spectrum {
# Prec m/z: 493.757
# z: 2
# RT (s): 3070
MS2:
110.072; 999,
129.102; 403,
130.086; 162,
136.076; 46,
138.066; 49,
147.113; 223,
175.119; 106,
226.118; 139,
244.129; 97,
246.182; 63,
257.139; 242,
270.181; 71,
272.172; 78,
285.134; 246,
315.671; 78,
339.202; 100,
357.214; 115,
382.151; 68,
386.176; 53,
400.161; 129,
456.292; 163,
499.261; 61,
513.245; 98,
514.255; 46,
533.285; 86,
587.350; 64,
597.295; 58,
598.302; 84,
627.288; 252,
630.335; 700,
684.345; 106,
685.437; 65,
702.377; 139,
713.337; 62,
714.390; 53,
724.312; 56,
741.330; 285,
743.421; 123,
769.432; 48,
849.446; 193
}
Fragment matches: y1 = 147.113, y2 = 246.182, y5 = 587.350, y6 = 702.377, y7 = 849.446, b2 = 285.134, b3 = 400.161, b4 = 513.245, b5 = 627.288, b6 = 741.330, y1-H2O = 129.102, y1-NH3 = 130.086, b3-H2O = 382.151, a2 = 257.139, a6 = 713.337, H immonium = 110.072
Peptide candidates: {"HFDLNNVK": "50%", "HFDINNVK": "50%"}
The I/L forms fit the peaks equally well.

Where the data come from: The sample was digested using trypsin. For these measurements the instrument was Q Exactive.